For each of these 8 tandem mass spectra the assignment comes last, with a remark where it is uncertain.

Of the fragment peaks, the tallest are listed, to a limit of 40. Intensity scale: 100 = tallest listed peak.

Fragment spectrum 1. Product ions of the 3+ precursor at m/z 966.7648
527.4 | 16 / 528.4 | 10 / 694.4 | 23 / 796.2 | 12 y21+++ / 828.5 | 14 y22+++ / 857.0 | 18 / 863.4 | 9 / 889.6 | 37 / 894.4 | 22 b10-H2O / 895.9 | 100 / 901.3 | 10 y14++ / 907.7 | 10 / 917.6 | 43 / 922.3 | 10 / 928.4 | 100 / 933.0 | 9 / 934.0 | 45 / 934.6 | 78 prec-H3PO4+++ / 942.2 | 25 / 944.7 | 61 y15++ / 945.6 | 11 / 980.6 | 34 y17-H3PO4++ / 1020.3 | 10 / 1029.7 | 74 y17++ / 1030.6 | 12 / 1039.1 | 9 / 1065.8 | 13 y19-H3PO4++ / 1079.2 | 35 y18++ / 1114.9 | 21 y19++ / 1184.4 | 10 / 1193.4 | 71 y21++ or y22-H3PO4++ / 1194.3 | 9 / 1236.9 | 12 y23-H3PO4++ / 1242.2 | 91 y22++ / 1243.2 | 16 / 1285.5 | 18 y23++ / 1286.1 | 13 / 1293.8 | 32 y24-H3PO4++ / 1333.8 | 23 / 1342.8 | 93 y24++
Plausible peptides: {"TLNSPSAAVAVSDDS(ph)ESEKQS(ph)FVLTR": 0.15, "TLNSPSAAVAVSDDSES(ph)EKQS(ph)FVLTR": 0.15, "TLNSPSAAVAVS(ph)DDSESEKQS(ph)FVLTR": 0.10, "TLNSPSAAVAVSDDSESEKQS(ph)FVLT(ph)R": 0.10, "none of these": 0.50}
The doubt is over which residue is modified.

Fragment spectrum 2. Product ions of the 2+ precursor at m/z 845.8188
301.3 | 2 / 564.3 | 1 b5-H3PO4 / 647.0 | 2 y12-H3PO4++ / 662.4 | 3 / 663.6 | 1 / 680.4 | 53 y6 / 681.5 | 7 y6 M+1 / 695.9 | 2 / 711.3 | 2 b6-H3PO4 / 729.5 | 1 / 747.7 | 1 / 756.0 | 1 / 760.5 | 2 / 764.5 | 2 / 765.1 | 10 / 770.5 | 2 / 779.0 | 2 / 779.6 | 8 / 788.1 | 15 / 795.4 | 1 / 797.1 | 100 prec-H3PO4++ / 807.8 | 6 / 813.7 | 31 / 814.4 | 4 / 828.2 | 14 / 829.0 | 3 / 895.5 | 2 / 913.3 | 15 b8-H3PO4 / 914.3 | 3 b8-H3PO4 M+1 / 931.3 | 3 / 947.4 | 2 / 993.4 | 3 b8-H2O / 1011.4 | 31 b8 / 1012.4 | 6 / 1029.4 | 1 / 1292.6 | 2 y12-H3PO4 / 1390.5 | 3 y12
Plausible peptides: {"YHGHS(ph)M(ox)SDPGSTYR": 0.80, "YHGHSM(ox)S(ph)DPGSTYR": 0.10}
The doubt is over which residue is modified.

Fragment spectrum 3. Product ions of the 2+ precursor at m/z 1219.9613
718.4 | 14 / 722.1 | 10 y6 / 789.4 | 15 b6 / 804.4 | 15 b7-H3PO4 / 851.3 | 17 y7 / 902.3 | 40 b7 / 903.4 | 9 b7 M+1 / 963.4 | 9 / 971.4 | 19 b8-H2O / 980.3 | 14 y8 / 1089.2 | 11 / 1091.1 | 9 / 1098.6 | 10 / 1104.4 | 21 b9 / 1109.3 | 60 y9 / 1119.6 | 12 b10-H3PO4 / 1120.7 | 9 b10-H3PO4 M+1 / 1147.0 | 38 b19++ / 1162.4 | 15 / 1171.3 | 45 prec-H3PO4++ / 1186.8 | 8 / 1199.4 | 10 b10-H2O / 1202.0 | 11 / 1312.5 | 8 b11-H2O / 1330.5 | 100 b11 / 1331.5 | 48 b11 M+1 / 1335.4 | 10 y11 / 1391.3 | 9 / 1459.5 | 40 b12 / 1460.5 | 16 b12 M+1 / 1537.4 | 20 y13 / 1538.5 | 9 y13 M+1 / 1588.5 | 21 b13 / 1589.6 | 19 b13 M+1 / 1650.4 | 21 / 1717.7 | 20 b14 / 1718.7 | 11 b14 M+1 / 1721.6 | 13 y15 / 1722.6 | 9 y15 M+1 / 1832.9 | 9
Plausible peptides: {"SRS(ph)C(cam)FALSDLIEEEDDDDDQ": 0.80, "S(ph)RSC(cam)FALSDLIEEEDDDDDQ": 0.20}
The doubt is over which residue is modified.

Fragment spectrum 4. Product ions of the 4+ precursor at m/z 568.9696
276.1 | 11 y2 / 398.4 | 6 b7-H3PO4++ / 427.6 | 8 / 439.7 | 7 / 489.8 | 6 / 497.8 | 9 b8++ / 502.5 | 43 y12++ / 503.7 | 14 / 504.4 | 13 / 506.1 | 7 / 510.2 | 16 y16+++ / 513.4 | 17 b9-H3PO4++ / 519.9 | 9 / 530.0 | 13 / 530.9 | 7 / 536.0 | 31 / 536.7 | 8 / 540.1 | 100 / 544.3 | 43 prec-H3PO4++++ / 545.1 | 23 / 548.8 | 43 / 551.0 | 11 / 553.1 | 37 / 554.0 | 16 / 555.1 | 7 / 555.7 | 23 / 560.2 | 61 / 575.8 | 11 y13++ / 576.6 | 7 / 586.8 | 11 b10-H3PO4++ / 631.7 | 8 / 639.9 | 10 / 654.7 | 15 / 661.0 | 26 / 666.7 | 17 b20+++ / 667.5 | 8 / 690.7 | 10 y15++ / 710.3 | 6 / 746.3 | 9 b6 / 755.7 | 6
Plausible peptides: {"S(ph)RSYGDM(ox)TEM(ox)GGGGGGGGRDEK": 0.40, "SRS(ph)YGDM(ox)TEM(ox)GGGGGGGGRDEK": 0.40, "SRSYGDM(ox)T(ph)EM(ox)GGGGGGGGRDEK": 0.05, "none of these": 0.15}
The doubt is over which residue is modified.

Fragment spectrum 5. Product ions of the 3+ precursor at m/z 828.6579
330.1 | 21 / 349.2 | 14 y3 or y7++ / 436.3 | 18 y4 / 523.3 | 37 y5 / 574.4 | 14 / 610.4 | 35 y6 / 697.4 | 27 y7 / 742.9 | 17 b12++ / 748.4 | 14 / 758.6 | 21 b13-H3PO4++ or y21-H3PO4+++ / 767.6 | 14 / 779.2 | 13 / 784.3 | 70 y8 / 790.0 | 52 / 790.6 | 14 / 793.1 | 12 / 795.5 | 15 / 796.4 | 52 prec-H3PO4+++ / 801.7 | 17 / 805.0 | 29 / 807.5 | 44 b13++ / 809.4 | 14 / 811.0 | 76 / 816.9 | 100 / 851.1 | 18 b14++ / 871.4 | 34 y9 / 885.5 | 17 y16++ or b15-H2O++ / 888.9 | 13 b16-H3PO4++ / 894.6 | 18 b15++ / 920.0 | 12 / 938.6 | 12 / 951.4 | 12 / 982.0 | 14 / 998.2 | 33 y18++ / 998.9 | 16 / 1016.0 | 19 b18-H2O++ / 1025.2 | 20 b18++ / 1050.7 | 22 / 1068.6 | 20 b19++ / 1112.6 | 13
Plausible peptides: {"IIM(ox)DPEKS(ph)EDDDESSSSSSSSR": 0.75, "IIM(ox)DPEKSEDDDES(ph)SSSSSSSR": 0.15}
The doubt is over which residue is modified.

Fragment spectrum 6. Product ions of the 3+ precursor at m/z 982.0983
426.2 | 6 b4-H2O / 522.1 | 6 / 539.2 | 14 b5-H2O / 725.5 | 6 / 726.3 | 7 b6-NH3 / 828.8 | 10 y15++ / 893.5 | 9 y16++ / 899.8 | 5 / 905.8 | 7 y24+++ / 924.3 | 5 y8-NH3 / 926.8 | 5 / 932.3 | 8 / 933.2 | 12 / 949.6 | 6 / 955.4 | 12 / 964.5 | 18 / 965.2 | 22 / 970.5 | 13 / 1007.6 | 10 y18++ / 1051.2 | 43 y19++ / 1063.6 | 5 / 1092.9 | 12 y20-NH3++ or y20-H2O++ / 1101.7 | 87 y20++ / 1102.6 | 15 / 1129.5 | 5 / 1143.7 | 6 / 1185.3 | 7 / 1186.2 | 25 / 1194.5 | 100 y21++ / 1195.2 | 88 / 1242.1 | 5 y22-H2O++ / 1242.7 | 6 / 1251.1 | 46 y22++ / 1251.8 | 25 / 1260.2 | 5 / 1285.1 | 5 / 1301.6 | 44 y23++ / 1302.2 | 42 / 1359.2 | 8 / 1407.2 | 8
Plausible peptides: {"DNLTLWTSDLEEGGEQSKGHNQQDEN": 0.90}
Stretches of unproven order: D1-N2, D9-L10, E12-N26

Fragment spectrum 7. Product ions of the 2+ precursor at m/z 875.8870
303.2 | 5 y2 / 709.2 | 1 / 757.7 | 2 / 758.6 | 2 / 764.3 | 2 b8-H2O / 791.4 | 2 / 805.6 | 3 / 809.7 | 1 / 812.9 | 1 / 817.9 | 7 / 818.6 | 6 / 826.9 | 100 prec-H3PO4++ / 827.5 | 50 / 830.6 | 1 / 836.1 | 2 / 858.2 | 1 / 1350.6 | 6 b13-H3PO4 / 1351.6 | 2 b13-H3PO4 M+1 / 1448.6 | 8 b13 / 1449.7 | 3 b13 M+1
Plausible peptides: {"VHAC(cam)VGGTS(ph)VREDQR": 0.40, "VHAC(cam)VGGT(ph)SVREDQR": 0.20, "none of these": 0.40}
The doubt is over which residue is modified.

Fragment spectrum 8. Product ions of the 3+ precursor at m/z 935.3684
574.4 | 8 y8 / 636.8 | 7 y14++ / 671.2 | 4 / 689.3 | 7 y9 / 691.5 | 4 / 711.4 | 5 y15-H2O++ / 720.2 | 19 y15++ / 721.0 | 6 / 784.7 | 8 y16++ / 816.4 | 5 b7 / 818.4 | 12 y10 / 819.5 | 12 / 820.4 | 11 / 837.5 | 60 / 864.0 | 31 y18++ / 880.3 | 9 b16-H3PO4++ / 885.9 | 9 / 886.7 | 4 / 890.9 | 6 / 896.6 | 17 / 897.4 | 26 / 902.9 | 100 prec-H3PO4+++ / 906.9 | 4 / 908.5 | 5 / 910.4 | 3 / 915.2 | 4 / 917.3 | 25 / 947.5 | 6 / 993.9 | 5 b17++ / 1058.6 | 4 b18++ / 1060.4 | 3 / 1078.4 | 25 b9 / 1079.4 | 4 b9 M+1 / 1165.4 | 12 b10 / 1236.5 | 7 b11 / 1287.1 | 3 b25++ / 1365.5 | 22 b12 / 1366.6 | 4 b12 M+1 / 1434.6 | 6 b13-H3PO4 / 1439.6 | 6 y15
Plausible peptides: {"(ac)-ASDQRDTDFSAES(ph)PDLEEDGGGGGGGR": 0.90}
Stretches of unproven order: A1-T7, D8-F9, P14-E17, G26-R27

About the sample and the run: Species: Arabidopsis thaliana. Enzyme used for proteolysis: trypsin. Data were collected on LTQ Orbitrap. Fragment m/z values are accurate only to about 0.5.